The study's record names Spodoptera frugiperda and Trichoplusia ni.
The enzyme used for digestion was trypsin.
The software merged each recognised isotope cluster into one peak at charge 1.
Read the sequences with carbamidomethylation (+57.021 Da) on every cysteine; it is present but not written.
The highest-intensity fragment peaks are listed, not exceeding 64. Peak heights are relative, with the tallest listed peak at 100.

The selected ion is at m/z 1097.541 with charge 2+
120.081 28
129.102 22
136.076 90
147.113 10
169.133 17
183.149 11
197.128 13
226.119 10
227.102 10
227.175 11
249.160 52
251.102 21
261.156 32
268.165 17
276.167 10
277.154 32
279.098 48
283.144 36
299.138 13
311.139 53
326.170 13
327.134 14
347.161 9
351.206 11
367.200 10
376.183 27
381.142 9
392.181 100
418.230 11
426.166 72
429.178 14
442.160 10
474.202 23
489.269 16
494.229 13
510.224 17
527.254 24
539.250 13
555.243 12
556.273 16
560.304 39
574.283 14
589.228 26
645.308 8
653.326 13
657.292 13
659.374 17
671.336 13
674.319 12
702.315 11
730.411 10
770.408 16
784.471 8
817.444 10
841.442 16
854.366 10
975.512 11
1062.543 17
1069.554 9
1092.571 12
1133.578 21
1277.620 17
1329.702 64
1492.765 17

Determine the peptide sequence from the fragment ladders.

Precursor: m/z 1097.541; charge: 2+; neutral mass: 2193.067 Da.

y ladder, starting at 19.018 for water plus a proton, read from the C-terminus:
y1 147.113: +128.095 = K
y2 261.156: +114.043 = N
y3 376.183: +115.027 = D
y4 489.269: +113.086 = L/I
y5 560.304: +71.035 = A
y6 659.374: +99.070 = V
y7 730.411: +71.037 = A
y8 817.444: +87.033 = S
y10 975.512: +158.068 = a gap (could be A + S, or G + T, in either order)
y11 1062.543: +87.031 = S
y12 1133.578: +71.035 = A
y14 1329.702: +196.124 = a gap (could be P + V, in either order)
y15 1492.765: +163.063 = Y
Delta (MH+ - last y): 701.31 = residues left unassigned

b ladder as read from the N-terminus, with a proton (1.007) as the base:
b2 277.154: +276.147 = a gap (could be L/I + Y, in either order)
b3 392.181: +115.027 = D
b4 555.243: +163.062 = Y
b5 702.315: +147.072 = F

What the steps support is (276.147 Da)DYFY(196.124 Da)AS(158.068 Da)SAVALDNK; they leave the rest open. L is written for L/I.

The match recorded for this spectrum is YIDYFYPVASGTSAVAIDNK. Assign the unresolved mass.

276.147: YI, 276.147 by calculation
196.124: PV, 196.121 by calculation
158.068: GT, 158.069 by calculation
Peptide mass: 2193.063 Da (calculated).

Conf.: confident
Explained peaks: immonium F at 120.081, y1-H2O+ at 129.102, immonium Y at 136.076, y1+ at 147.113, internal-PV-CO at 169.133, internal-PV at 197.128, a2+ at 249.160, internal-DY-CO at 251.102, y2+ at 261.156, internal-PVA at 268.165, b2+ at 277.154, internal-DY at 279.098, internal-YF-CO at 283.144, internal-YF at 311.139, y3+ at 376.183, b3+ at 392.181, internal-DYF at 426.166, internal-YFY at 474.202, y4+ at 489.269, a4+ at 527.254, internal-IDYF at 539.250, b4+ at 555.243, y5+ at 560.304, internal-DYFY at 589.228, y6+ at 659.374, a5+ at 674.319, b5+ at 702.315, y7+ at 730.411, y8+ at 817.444, y10+ at 975.512, y11+ at 1062.543, y12+ at 1133.578, y14+ at 1329.702, y15+ at 1492.765